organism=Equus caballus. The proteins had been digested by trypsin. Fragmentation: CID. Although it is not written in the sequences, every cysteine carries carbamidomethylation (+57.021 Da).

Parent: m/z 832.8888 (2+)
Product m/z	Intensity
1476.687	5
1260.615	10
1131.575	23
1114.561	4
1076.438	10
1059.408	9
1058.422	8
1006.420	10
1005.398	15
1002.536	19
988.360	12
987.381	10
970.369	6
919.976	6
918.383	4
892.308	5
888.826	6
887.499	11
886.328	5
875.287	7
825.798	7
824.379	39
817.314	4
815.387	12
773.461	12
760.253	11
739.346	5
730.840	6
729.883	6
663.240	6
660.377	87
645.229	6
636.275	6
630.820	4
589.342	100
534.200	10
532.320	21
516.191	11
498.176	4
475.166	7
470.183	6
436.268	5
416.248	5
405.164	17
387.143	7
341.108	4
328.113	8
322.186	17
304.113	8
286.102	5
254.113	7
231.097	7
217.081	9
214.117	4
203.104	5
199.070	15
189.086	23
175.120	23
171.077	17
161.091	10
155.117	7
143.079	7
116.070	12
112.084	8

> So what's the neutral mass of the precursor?
Multiplying (m/z − 1.00728) by 2 gives a neutral mass of 1663.763 Da.

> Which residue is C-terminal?
R, that is, arginine.

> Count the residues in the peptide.
15 residues long.

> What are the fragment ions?
y1 = 175.120, y2 = 322.186, y4 = 532.320, y5 = 589.342, y6 = 660.377, y7 = 773.461, y8 = 887.499, y9 = 1002.536, y10 = 1131.575, y11 = 1260.615, y11 2+ = 630.820, y13 = 1476.687, b2 = 189.086, b3 = 304.113, b4 = 405.164, b5 = 534.200, b6 = 663.240, b8 = 892.308, b9 = 1005.398, b10 = 1076.438, y10-NH3 = 1114.561, b2-H2O = 171.077, b3-H2O = 286.102, b4-H2O = 387.143, b5-H2O = 516.191, b6-H2O = 645.229, b7-H2O = 760.253, b8-NH3 = 875.287, b9-H2O = 987.381, b9-NH3 = 988.360, b10-H2O = 1058.422, b10-NH3 = 1059.408, a2 = 161.091, precursor-NH3 2+ = 824.379, int. TD-H2O = 199.070, int. TD = 217.081, int. TE = 231.097, int. DTEE = 475.166

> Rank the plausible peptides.
STDTEEDNIAGPLFR
Confidence: 99%

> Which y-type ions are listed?
y1, y2, y4, y5, y6, y7, y8, y9, y10, y11 and y13.

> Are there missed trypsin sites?
No missed cleavages.

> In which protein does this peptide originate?
Calcium-binding tyrosine phosphorylation-regulated protein (CABYR, A0A3Q2H8I8), residues 103 to 117.

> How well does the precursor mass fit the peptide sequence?
Computed m/z 832.8917, giving -3.5 ppm error.